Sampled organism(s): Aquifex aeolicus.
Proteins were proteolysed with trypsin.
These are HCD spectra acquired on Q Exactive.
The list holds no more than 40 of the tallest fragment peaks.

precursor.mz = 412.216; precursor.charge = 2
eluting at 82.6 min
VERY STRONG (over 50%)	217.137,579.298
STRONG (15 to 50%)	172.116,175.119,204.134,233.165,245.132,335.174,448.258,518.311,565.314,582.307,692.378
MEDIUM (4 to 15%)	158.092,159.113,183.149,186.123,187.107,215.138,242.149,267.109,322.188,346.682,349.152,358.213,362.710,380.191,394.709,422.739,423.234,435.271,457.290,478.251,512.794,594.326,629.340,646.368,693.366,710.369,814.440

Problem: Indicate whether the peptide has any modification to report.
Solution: No, nothing to report.

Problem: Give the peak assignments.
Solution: y2+ +GK 204.134; y3+ +M 335.174; y4+ +L 448.258; y5+ +M 579.298; y6+ +L 692.378; b2+ +ML 245.132; y2-H2O+ 186.123; y2-NH3+ 187.107; a2+ 217.137; LML internal 358.213

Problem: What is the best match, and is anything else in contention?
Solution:
1. MLMLMGK - 99%

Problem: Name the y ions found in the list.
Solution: y2, y3, y4, y5 and y6.

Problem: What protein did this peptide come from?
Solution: Thiamine-phosphate synthase 1 (thiE1, O66833), residues 208 to 214.